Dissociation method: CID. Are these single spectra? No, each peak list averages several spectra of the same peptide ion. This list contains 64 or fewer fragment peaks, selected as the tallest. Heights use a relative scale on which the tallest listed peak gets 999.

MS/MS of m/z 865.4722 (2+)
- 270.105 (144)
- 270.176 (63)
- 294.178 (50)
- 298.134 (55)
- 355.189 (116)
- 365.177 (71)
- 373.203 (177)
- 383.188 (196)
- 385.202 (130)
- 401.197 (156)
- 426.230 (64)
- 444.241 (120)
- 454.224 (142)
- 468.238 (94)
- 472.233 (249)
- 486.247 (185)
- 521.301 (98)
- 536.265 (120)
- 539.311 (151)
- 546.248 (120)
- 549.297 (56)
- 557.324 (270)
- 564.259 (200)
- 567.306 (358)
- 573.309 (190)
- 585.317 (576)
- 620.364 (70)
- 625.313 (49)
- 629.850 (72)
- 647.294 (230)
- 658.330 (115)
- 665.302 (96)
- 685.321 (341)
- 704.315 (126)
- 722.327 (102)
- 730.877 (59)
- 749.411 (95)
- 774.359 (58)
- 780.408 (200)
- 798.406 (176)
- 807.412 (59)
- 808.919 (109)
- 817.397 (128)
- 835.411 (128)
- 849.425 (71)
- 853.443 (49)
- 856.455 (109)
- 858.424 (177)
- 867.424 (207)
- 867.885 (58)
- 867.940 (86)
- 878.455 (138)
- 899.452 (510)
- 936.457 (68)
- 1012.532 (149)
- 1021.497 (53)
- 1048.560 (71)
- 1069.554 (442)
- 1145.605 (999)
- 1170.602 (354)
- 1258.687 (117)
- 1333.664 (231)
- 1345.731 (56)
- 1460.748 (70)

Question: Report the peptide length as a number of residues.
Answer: The peptide is 16 residues long.

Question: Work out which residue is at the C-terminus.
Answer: That is lysine (K).

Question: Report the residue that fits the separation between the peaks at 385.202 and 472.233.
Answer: The step is 87.031; serine (S) has residue mass 87.032 and matches it.

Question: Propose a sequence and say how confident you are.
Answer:
- IGVN(deam)SIPGIEEVNIFK [99%]

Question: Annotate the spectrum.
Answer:
1145.605	y10
585.317	b6
567.306	b6-H2O
557.324	a6
472.233	b5
780.408	y14++
573.309	y10++
454.224	b5-H2O
878.455	y7
385.202	b4
444.241	a5
1258.687	y11
355.189	internal SIPG
808.919	y15++
856.455	parent-H2O++
521.301	y4
749.411	y6
629.850	y11++
1048.560	y9
620.364	y5
1460.748	y13
270.176	b3
730.877	y13++
1345.731	y12
294.178	y2
625.313	internal PGIEEV

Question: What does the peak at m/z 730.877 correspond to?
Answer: The annotation at m/z 730.877 is y13++, which stands for the last 13 residues (NSIPGIEEVNIFK), charge 2+.